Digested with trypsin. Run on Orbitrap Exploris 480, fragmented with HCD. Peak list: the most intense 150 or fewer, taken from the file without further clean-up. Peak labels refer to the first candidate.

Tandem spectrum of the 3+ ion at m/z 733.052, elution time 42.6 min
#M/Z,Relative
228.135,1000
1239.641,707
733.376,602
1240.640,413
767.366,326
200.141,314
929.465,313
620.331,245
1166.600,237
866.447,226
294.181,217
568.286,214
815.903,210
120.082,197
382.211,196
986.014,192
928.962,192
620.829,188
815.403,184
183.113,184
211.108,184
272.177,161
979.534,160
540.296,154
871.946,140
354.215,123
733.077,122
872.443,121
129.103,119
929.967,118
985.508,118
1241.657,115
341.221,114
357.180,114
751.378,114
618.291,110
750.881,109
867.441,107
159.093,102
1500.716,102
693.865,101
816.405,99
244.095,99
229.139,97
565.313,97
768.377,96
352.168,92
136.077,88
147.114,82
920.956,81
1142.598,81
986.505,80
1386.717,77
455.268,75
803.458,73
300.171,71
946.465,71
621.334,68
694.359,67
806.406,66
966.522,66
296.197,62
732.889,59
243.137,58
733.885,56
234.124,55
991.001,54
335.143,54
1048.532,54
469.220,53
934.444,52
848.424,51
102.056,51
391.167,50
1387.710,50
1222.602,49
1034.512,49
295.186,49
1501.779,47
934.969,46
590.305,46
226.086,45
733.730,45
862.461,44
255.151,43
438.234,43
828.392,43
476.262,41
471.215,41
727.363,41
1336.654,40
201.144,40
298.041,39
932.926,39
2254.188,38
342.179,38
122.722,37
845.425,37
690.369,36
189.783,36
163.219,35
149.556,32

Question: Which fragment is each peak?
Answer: 147.114 (y_1 +K), 294.181 (y_2 +F), 565.313 (y_4 +RD), 767.366 (y_6 +SD), 866.447 (y_7 +V), 979.534 (y_8 +L), 1142.598 (y_9 +Y), 1239.641 (y_10 +P), 620.331 (y_10++), 1386.717 (y_11 +F), 693.865 (y_11++), 750.881 (y_12++ +N), 815.403 (y_13++ +E), 871.946 (y_14++ +L), 928.962 (y_15++ +N), 985.508 (y_16++ +I), 228.135 (b_2 +LN), 341.221 (b_3 +I), 455.268 (b_4 +N), 129.103 (y_1-H2O), 848.424 (y_7-H2O), 1222.602 (y_10-NH3), 806.406 (y_13-H2O++), 211.108 (b_2-NH3), 438.234 (b_4-NH3), 200.141 (a_2), 727.363 (precursor-NH3+++), 226.086 (int(EN-H2O)), 243.137 (int(LE)), 244.095 (int(EN)), 342.179 (int(NIN)), 357.180 (int(NLE)), 391.167 (int(ENF)), 102.056 (imm(E)), 120.082 (imm(F)), 136.077 (imm(Y)), 201.144 (a_2 isotope), 229.139 (b_2 isotope), 295.186 (y_2 isotope), 620.829 (y_10++ isotope), 621.334 (y_10++ 2nd isotope), 751.378 (y_12++ isotope), 815.903 (y_13++ isotope), 816.405 (y_13++ 2nd isotope), 872.443 (y_14++ isotope), 929.465 (y_15++ isotope), 929.967 (y_15++ 2nd isotope), 986.014 (y_16++ isotope), 1240.640 (y_10 isotope), 1387.710 (y_11 isotope)

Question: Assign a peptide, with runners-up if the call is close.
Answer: {"LNINLENFPYLVSDRDFK": "99%"}

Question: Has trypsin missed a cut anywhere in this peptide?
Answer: 1 left uncut: after R15.

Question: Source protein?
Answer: Iron-only hydrogenase maturation protein HydG (SAMN02745219_01259, A0A1M6ENG3, Desulfofundulus thermosubterraneus), residues 277 to 294.

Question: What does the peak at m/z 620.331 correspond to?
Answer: m/z 620.331: y_10++, the last 10 residues (PYLVSDRDFK), charge 2+.

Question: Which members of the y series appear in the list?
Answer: y1, y2, y4, y6, y7, y8, y9, y10, y11, y12, y13, y14, y15 and y16.